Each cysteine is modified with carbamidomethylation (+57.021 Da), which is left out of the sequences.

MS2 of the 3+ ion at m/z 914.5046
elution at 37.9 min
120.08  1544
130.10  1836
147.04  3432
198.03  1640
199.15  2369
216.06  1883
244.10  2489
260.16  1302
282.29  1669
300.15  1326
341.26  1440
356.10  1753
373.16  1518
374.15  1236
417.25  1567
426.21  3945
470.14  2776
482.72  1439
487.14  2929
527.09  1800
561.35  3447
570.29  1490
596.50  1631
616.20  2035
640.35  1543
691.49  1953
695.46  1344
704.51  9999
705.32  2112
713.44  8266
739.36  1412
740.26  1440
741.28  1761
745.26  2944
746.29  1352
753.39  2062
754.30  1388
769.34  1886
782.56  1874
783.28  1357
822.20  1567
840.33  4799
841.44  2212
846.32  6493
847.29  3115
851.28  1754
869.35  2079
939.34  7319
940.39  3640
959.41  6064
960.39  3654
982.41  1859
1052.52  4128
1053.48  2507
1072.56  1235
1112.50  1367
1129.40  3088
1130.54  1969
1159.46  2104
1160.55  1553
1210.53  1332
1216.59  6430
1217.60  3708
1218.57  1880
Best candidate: TPTPTTGLAVISANTVGSLLTEENLIK picked at isotope +1
P(correct): 0.90
Modified residues: none
Monoisotopic mass: 2739.4906 Da
Bonds covered: 17 of 26
Order not fixed by the main ion series: T1-L8, S12-A13, N14-T15
What each peak is:
120.08  1544 none
130.10  1836 none
147.04  3432 y1
198.03  1640 none
199.15  2369 none
216.06  1883 none
244.10  2489 y4 2+
260.16  1302 y2
282.29  1669 none
300.15  1326 b3 or b6 2+
341.26  1440 none
356.10  1753 y3-NH3
373.16  1518 y3
374.15  1236 none
417.25  1567 none
426.21  3945 none
470.14  2776 none
482.72  1439 none
487.14  2929 y4
527.09  1800 none
561.35  3447 none
570.29  1490 none
596.50  1631 none
616.20  2035 y5
640.35  1543 none
691.49  1953 none
695.46  1344 none
704.51  9999 b15-H2O 2+
705.32  2112 none
713.44  8266 b15 2+
739.36  1412 none
740.26  1440 none
741.28  1761 a8
745.26  2944 y6
746.29  1352 y6 iso1
753.39  2062 none
754.30  1388 none
769.34  1886 b8
782.56  1874 none
783.28  1357 none
822.20  1567 none
840.33  4799 b9
841.44  2212 b9 iso1
846.32  6493 y7
847.29  3115 y7 iso1
851.28  1754 none
869.35  2079 none
939.34  7319 b10
940.39  3640 b10 iso1
959.41  6064 y8
960.39  3654 y8 iso1
982.41  1859 none
1052.52  4128 b11
1053.48  2507 b11 iso1
1072.56  1235 y9
1112.50  1367 none
1129.40  3088 none
1130.54  1969 none
1159.46  2104 y10
1160.55  1553 y10 iso1
1210.53  1332 b13
1216.59  6430 y11
1217.60  3708 y11 iso1
1218.57  1880 none

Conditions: The study's record names Drosophila melanogaster and Homo sapiens. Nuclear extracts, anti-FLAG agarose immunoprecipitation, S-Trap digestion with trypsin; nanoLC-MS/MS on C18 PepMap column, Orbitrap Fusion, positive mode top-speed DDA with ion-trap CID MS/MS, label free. Sample conditions: strain: S2. Digested with trypsin. The mass spectrometer was Orbitrap Fusion. Low-resolution MS/MS; allow 0.5 m/z on fragment masses.